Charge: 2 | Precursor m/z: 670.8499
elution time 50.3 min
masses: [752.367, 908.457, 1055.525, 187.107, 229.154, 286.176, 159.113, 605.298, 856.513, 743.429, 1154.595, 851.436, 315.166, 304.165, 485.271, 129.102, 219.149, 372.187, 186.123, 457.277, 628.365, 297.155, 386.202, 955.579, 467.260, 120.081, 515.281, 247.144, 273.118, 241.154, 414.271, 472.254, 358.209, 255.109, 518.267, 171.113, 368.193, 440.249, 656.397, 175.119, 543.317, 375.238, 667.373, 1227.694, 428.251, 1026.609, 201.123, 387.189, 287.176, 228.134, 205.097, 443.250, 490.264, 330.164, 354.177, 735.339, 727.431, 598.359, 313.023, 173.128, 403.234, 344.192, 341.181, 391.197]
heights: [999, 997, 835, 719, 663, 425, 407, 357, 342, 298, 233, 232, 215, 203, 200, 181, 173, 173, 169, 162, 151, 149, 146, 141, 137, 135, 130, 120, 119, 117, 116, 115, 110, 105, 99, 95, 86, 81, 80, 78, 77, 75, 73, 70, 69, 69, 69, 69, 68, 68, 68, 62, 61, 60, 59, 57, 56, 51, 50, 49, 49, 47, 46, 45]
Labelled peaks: 175.119: y1, 518.267: y4, 605.298: y5, 752.367: y6, 851.436: y7, 908.457: y8, 1055.525: y9, 1154.595: y10, 187.107: b2, 286.176: b3, 490.264: b5, 735.339: y6-NH3, 472.254: b5-H2O, 159.113: a2, 205.097: internal FG, 219.149: internal VF-CO, 247.144: internal VF, 304.165: internal VFG, 391.197: internal GVFS, 403.234: internal VVFG, 120.081: F immonium
Proposed peptide: SVVFGVFSNTQR
Conf.: 99%
Formula: C60H93N17O18
Mass error: -2.4 ppm
Source protein: Solute carrier family 25 member 48 (SLC25A48, Q6ZT89)
Location: 74-85
Protein's organism: Homo sapiens
Observed mass: 1339.685 Da

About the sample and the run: Taxon: Homo sapiens. The peptide ions were fragmented by HCD.